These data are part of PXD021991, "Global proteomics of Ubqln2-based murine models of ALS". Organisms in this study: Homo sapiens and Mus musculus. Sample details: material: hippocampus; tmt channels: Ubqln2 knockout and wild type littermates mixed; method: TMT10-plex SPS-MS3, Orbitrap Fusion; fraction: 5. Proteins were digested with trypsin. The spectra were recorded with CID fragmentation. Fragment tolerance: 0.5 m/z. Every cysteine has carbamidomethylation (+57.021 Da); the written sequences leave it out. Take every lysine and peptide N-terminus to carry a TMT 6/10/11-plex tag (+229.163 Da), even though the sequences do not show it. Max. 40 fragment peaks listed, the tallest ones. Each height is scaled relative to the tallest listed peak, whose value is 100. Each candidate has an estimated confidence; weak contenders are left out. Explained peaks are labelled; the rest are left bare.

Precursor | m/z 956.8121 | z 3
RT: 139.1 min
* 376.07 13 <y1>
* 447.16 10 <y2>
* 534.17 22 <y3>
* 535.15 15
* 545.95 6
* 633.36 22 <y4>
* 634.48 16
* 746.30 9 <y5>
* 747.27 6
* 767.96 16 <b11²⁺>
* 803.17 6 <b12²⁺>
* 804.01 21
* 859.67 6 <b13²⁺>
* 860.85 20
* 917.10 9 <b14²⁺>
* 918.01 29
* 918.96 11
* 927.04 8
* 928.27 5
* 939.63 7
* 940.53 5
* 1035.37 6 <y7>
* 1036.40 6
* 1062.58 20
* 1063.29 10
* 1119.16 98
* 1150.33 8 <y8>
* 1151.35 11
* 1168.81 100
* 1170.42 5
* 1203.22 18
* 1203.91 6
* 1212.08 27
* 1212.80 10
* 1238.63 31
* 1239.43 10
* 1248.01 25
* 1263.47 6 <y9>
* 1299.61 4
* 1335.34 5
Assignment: TEGCHLYLSEDALDCEIVSAK (prob. 60%); or TEGCHIYLSEDALDCEIVSAK (prob. 35%)
Leucine and isoleucine cannot be told apart here.
Observed mass: 2867.414 Da